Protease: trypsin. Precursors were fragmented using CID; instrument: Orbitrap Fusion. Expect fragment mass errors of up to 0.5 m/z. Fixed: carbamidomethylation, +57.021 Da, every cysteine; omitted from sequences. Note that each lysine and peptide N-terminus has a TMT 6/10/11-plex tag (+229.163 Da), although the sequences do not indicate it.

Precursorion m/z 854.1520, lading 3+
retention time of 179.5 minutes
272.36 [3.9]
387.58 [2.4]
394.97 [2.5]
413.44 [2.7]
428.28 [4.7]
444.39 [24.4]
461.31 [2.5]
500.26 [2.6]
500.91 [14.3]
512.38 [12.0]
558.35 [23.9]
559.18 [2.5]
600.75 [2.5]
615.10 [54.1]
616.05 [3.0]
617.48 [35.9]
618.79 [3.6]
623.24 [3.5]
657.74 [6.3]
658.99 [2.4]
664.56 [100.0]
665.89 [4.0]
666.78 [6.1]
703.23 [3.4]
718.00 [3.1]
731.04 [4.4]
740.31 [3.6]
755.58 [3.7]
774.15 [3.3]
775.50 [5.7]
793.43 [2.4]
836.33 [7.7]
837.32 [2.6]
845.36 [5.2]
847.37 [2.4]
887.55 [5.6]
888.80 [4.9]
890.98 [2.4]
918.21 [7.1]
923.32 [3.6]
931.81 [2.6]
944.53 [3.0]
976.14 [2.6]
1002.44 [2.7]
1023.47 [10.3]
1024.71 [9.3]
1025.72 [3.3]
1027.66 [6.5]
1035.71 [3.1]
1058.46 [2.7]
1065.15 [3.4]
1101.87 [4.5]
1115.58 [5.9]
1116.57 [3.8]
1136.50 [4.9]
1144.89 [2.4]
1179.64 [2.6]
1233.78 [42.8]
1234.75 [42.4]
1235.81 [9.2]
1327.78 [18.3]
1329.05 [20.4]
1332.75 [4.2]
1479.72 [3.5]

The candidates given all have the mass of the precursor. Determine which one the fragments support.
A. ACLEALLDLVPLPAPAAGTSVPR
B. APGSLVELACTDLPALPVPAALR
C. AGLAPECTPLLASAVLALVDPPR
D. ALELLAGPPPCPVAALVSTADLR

A
The counts of b and y ions that match are 18 for A, 3 for B, 3 for C and 2 for D.

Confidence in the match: secure
Peak assignments:
  272.36 y2
  428.28 y9++
  444.39 b6++
  461.31 b2
  500.91 b7++
  512.38 y11++
  558.35 b8++
  615.10 b9++
  617.48 y13++
  664.56 b10++
  703.23 b4
  740.31 y8-H2O
  887.55 b6
  1023.47 y11
  1115.58 b8
  1116.57 b8 13C
  1233.78 y13
  1327.78 b10
  1332.75 y14